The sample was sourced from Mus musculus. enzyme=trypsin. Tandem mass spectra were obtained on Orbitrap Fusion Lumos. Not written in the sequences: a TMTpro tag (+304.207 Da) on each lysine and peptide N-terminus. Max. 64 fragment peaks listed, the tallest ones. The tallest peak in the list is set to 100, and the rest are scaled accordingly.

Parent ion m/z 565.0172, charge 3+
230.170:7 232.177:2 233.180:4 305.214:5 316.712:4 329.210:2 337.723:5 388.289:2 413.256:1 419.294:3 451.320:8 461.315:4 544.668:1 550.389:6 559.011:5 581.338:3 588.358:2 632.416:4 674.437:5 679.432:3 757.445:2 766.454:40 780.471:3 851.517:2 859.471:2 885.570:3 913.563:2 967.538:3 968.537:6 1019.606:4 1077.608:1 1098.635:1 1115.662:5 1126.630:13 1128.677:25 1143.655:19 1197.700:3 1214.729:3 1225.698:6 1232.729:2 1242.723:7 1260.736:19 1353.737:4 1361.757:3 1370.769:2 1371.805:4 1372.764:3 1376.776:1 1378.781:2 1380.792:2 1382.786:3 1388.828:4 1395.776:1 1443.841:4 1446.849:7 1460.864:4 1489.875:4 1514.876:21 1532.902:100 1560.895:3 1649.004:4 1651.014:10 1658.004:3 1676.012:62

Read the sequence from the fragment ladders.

With a charge of 3+, the precursor at m/z 565.0172 amounts to 1692.030 Da as a neutral molecule.

y series, read from the C-terminus, beginning at water plus a proton (19.018):
y1 451.320: +432.302 = K(+304.21)
y2 550.389: +99.069 = V
y3 679.432: +129.043 = E
y5 851.517: +172.085 = tentatively A + T, order unknown
y7 1019.606: +168.089 = tentatively A + P, order unknown
y9 1232.729: +213.123 = tentatively G + R, or N + V, order unknown
From the end of the y ladder to the whole peptide (MH+): 460.31 = R with the terminal +304.21

Start at 1.007 (a proton) and follow the b series from the N-terminus:
b1 461.315: +460.308 = R with the terminal +304.21
b3 674.437: +213.122 = tentatively G + R, or N + V, order unknown
b(n) 913.563: +239.126 = an unread stretch
b(n) 1143.655: +230.092 = tentatively E + T, or M + V, order unknown
b(n) 1242.723: +99.068 = V
Subtracting water and the last b ion from MH+: 432.30 = K(+304.21)

b 913.563 plus y 851.517 differs from the neutral mass plus two protons by 71.04 = A
b 913.563 plus y 679.432 differs from the neutral mass plus two protons by 101.05 = T

That gives R<213.122><168.089>ATEVK; these steps do not settle the rest.

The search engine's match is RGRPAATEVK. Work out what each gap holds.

213.122 = GR (calculated 213.123)
168.089 = PA (calculated 168.090)
The whole peptide comes to 1692.029 Da, against 1692.030 measured.

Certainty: near certain
Labelled peaks: cleaved tag = 305.214; b3-NH3++ = 329.210; b3++ = 337.723; b5-NH3++ = 413.256; y1 = 451.320; b1 = 461.315; y2 = 550.389; p-H2O+++ = 559.011; y8++ = 588.358; b3 = 674.437; y3 = 679.432; y5 = 851.517; a6 = 885.570; b6 = 913.563; y7 = 1019.606; a8 = 1115.662; b8-NH3 = 1126.630; b8 = 1143.655; y9-H2O = 1214.729; b9-NH3 = 1225.698; y9 = 1232.729; b9 = 1242.723